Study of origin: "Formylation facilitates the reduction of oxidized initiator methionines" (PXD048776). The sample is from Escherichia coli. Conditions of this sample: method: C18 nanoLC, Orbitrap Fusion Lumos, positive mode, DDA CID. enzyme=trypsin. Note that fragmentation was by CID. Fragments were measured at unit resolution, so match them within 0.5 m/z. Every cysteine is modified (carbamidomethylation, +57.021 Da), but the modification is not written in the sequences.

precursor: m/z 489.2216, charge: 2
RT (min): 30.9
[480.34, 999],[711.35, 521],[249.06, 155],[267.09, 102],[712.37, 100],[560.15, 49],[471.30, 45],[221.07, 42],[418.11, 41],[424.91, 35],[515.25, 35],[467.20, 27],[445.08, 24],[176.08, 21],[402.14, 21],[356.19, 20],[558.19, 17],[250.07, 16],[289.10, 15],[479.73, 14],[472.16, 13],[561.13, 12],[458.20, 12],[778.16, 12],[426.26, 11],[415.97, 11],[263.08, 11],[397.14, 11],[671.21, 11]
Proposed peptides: {"AGAW[Dioxidation]YSYK": "70%"}
Observed mass: 976.429 Da
Ions assigned:
418.11: b4
480.34: precursor-H2O 2+
560.15: y4
561.13: y4 isotope